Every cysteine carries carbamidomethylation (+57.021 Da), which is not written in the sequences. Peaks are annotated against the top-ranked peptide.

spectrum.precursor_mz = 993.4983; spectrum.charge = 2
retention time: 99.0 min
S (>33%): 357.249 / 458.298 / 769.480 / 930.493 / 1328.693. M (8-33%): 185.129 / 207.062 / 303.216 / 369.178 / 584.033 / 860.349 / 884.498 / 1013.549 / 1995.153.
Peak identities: 185.129 [b2], 357.249 [y3], 369.178 [b4-H2O], 458.298 [y4], 769.480 [y7], 884.498 [y8], 1013.549 [y9], 1328.693 [y12]
Proposed peptide: ALSDDGVSDLEDPTLTPLK, probability 0.90
PTMs: none
Formula: C85H140N20O34
Calculated monoisotopic mass: 1984.9841 Da
Precursor mass error: -1.0 ppm
Matched intensity: 69%
Bonds covered: 7 of 18
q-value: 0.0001
Protein match: Gasdermin-E (GSDME, O60443)
Position in protein: 422-440
Organism: Homo sapiens
Neutral mass: 1984.982 Da
Stretches of unproven order: A1-L2, S3-V7, S8-L10, P13-L15, P17-K19

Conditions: Material from Homo sapiens was analysed. Recorded for this sample: material: retinal pigment epithelium, organelle-enriched fraction; clinical group: no AMD (Minnesota Grading System stage 1). The digestion used trypsin. Instrument | Orbitrap Fusion Lumos.